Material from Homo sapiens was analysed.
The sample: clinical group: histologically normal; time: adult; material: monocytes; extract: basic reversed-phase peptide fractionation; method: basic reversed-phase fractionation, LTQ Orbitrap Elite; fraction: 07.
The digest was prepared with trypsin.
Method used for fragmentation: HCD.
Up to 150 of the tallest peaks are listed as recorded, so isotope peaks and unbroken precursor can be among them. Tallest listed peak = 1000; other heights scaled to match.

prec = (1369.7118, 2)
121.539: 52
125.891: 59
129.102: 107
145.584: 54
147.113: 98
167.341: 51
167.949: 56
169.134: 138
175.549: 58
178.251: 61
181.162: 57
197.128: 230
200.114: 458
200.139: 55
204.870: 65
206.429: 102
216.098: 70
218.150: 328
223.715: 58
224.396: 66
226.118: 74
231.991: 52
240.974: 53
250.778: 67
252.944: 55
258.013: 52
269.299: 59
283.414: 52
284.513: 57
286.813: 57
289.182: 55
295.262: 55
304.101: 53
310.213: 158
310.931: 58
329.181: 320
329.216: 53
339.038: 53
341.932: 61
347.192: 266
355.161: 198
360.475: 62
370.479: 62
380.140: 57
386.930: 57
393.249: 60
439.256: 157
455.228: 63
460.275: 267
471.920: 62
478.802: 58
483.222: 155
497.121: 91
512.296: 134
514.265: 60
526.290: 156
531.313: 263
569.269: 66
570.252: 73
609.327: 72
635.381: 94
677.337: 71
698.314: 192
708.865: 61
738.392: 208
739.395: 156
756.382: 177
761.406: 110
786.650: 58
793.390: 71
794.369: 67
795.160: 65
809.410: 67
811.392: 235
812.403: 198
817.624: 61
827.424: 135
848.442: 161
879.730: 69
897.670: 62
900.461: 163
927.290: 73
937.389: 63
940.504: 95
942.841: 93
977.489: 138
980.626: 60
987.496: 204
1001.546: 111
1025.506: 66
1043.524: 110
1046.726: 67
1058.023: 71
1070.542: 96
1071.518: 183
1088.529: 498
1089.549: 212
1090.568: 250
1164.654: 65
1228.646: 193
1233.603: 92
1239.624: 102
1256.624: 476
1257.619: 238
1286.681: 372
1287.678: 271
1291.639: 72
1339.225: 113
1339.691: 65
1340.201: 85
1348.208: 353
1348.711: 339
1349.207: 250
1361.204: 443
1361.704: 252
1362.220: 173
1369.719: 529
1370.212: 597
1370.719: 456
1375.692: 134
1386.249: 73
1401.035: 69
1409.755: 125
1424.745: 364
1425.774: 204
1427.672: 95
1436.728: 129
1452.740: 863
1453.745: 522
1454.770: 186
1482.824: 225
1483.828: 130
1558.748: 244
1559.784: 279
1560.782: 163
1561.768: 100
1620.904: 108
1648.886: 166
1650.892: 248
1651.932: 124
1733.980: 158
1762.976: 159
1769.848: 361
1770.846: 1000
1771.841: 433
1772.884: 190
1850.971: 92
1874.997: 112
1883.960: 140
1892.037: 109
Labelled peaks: 147.113 [y1], 218.150 [y2], 347.192 [y3], 460.275 [y4], 531.313 [y5], 761.406 [y7], 848.442 [y8], 977.489 [y9], 1090.568 [y10], 1286.681 [y12], 1482.824 [y14], 1650.892 [y16], 200.114 [b1], 900.461 [b8], 987.496 [b9], 1088.529 [b10], 1256.624 [b12], 677.337 [b13^2+], 1452.740 [b14], 1648.886 [b16], 129.102 [y1-H2O], 200.139 [y2-H2O], 329.181 [y3-H2O], 1071.518 [b10-NH3], 1424.745 [a14], 1361.204 [parent-NH3^2+], 1369.719 [parent^2+], 310.213 [internal-PVI], 393.249 [internal-PVPV], 439.256 [internal-PVIE], 526.290 [internal-PVIES], 1257.619 [b12 isotope], 1287.678 [y12 isotope], 1361.704 [parent-NH3^2+ isotope], 1370.212 [parent^2+ isotope], 1370.719 [parent^2+ 2nd isotope], 1453.745 [b14 isotope], 1483.828 [y14 isotope]
Best match: [Carbamyl]-RPSTSQTVSTPAPVPVIESTEAIEAK
P(correct): 99%
Modified residues: carbamylation on the N-terminus
Formula: C117H196N32O43
Mass error: -1.6 ppm
Explained intensity: 45%
Bonds covered: 16 of 25
Protein match: Nucleoprotein TPR (TPR, P12270)
Measured neutral mass: 2737.409 Da
Order not shown by the fragments: P2-V8, P11-A12, P15-V16, T20-E21